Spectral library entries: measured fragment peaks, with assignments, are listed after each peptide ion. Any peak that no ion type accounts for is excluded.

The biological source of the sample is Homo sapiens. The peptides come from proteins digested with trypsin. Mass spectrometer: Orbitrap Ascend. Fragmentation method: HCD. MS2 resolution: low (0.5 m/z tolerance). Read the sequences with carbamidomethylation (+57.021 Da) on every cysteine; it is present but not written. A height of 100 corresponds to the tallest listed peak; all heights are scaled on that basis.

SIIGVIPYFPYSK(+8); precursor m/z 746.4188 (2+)
136.09,12 Y immonium; 173.09,41 a2; 201.14,19 b2; 242.08,14 y2; 353.20,15 b4-H2O; 371.15,20 b4
442.30,8 a5; 452.29,15 b5-H2O; 470.34,13 b5; 484.30,10 y4-H2O; 502.26,85 y4; 649.40,32 y5
812.45,9 y6; 909.52,100 y7; 910.59,8 y7 iso1; 1022.59,31 y8; 1178.65,25 y10
Confidence: 99%

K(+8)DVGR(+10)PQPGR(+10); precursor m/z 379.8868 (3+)
185.14,12 y1; 282.78,5 y5++; 321.21,9 y3-H2O; 323.17,4 a3; 339.16,13 y3; 394.18,17 y7++
443.74,75 y8++; 501.23,100 y9++; 564.37,34 y5; 565.20,4 y5 iso1
Confidence: 99%

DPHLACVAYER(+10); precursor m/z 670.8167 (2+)
136.00,31 Y immonium; 185.12,20 y1 or a2; 445.21,25 b4-H2O; 564.68,59 y9++; 613.32,44 y10++; 878.47,69 y7
991.55,100 y8; 1111.53,22 y9-NH3
Confidence: 99%